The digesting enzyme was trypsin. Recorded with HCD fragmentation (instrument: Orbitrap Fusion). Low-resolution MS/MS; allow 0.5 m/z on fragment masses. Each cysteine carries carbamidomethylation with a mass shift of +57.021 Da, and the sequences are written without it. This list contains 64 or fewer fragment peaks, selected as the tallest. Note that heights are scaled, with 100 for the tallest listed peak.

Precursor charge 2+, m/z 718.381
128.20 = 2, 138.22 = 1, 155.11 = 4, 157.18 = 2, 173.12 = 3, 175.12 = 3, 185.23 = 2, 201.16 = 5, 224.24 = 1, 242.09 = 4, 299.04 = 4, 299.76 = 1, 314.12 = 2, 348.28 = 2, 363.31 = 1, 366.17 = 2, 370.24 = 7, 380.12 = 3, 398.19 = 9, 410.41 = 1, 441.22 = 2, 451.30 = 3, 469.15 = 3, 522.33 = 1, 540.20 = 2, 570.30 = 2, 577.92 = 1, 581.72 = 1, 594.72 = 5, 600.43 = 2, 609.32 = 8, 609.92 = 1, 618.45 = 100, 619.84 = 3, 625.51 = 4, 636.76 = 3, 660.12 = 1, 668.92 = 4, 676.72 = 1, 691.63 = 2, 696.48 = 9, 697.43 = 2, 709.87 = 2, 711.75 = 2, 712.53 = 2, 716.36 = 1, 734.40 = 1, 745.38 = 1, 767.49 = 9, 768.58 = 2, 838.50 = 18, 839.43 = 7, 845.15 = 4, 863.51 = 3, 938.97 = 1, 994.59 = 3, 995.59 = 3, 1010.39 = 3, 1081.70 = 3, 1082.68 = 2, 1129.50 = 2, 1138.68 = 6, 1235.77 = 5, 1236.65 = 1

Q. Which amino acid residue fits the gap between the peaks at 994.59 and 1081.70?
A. The difference is 87.11, which corresponds to serine (S), residue mass 87.03.

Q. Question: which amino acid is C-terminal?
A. R, arginine.

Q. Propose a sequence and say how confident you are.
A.
1) VTPGSGVAAASSYLR (prob. 99%)

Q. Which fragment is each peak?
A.
a2 173.12
y1 175.12
b2 201.16
y3 451.30
y13^2 618.45
y5 625.51
y14^2 668.92
y6 696.48
y6+i 697.43
y7 767.49
y7+i 768.58
y8 838.50
y8+i 839.43
y10 994.59
y11 1081.70
y11+i 1082.68
y12 1138.68
y13 1235.77
y13+i 1236.65

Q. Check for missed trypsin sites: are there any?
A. It has none.